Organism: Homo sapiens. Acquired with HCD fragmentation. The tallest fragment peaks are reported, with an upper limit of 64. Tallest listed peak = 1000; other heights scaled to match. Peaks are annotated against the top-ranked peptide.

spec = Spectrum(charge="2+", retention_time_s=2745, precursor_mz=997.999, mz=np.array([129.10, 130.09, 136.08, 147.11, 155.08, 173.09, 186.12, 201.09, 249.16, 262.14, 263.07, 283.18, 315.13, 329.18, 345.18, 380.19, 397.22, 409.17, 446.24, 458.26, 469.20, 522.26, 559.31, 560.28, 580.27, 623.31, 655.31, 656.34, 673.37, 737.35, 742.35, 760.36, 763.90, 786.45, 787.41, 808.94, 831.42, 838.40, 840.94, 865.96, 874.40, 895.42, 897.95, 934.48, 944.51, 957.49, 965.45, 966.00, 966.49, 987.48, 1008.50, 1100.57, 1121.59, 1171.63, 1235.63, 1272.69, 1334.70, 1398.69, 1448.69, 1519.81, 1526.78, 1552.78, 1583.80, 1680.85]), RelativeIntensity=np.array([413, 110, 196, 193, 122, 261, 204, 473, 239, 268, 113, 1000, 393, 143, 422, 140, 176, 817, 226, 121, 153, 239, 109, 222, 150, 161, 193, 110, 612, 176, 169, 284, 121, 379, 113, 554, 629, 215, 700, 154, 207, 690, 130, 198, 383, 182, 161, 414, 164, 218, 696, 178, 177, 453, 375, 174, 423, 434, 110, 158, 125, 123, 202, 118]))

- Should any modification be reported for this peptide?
  Yes. Reportable: oxidation on M16.

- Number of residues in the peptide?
  Peptide length = 18 residues.

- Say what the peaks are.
  147.11: y1 +K
262.14: y2 +D
409.17: y3 +M[Oxidation]
522.26: y4 +I
623.31: y5 +T
737.35: y6 +N
838.40: y7 +T
895.42: y8 +G
1008.50: y9 +L
1121.59: y10 +I
1235.63: y11 +N
1398.69: y12 +Y
1526.78: y13 +K
763.90: y13++
1583.80: y14 +G
1680.85: y15 +P
840.94: y15++
897.95: y16++ +N
201.09: b2 +AE
315.13: b3 +N
469.20: b5 +PG
760.36: b7 +KY
874.40: b8 +N
987.48: b9 +I
1100.57: b10 +L
129.10: y1-H2O
130.09: y1-NH3
345.18: y3-CH4SO
458.26: y4-CH4SO
559.31: y5-CH4SO
831.42: y8-CH4SO
944.51: y9-CH4SO
1171.63: y11-CH4SO
1334.70: y12-CH4SO
1519.81: y14-CH4SO
808.94: y15-CH4SO++
865.96: y16-CH4SO++
580.27: b6-NH3
742.35: b7-H2O
173.09: a2
966.00: precursor-CH4SO++
155.08: PG internal
186.12: GK internal
263.07: M[Oxidation]D internal
283.18: PGK internal
329.18: NTI internal
397.22: NPGK internal
446.24: PGKY internal
560.28: PGKYN internal
673.37: PGKYNI internal
136.08: immonium Y

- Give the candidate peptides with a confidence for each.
  AENPGKYNILGTNTIM[Oxidation]DK - firm, 99%

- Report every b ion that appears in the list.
  b2, b3, b5, b7, b8, b9 and b10.

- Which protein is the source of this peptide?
  Heterogeneous nuclear ribonucleoprotein U (HNRNPU, Q00839), residues 519 to 536.

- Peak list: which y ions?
  y1, y2, y3, y4, y5, y6, y7, y8, y9, y10, y11, y12, y13, y14, y15 and y16.

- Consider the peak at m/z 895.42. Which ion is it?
  The peak at m/z 895.42 belongs to y8, i.e. the last 8 residues (GTNTIMDK), charge 1+.